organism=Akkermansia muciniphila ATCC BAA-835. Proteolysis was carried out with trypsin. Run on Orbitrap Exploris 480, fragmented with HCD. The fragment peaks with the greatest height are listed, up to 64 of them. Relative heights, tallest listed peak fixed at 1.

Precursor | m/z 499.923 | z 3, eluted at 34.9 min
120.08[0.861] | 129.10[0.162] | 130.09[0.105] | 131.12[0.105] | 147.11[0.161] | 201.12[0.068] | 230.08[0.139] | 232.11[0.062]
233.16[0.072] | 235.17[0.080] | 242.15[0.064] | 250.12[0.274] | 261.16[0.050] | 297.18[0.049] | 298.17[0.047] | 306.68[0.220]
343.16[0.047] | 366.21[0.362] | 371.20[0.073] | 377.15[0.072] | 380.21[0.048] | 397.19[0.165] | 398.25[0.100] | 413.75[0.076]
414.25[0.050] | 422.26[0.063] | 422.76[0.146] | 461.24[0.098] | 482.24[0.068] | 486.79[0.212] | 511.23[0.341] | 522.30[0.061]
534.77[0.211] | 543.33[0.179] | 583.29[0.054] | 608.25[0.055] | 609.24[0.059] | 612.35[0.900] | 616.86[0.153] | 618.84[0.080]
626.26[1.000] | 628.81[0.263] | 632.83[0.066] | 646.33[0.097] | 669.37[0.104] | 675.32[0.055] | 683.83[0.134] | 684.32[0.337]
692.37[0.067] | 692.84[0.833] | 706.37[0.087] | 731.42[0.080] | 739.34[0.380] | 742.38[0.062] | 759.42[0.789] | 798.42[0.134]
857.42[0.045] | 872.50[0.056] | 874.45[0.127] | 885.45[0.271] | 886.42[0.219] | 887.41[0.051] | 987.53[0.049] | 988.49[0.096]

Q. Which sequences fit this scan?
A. LQRVDFLDNFCK (secure, 99%)

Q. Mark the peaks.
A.
120.08 immonium F
129.10 y1-18
130.09 y1-17
147.11 y1
230.08 internal DN
232.11 y2-18
233.16 internal FL-28
242.15 b2
250.12 y2
261.16 internal FL
298.17 b5-17(2+)
306.68 b5(2+)
343.16 internal LDN
371.20 b6-18(2+)
377.15 internal DNF
380.21 b6(2+)
397.19 y3
398.25 b3
511.23 y4
608.25 y5-18
609.24 y5-17
612.35 b5
626.26 y5
628.81 y10(2+)
683.83 y11-18(2+)
684.32 y11-17(2+)
692.84 y11(2+)
731.42 a6
739.34 y6
742.38 b6-17
759.42 b6
872.50 b7
987.53 b8

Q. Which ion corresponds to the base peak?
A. The peak at m/z 626.26 is y5: the last 5 residues (DNFCK), charge 1+.

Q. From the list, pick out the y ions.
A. y1, y2, y3, y4, y5, y6, y10 and y11.

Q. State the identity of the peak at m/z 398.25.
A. m/z 398.25 represents b3, namely the first 3 residues (LQR), charge 1+.

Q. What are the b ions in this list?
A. b2, b3, b5, b6, b7 and b8.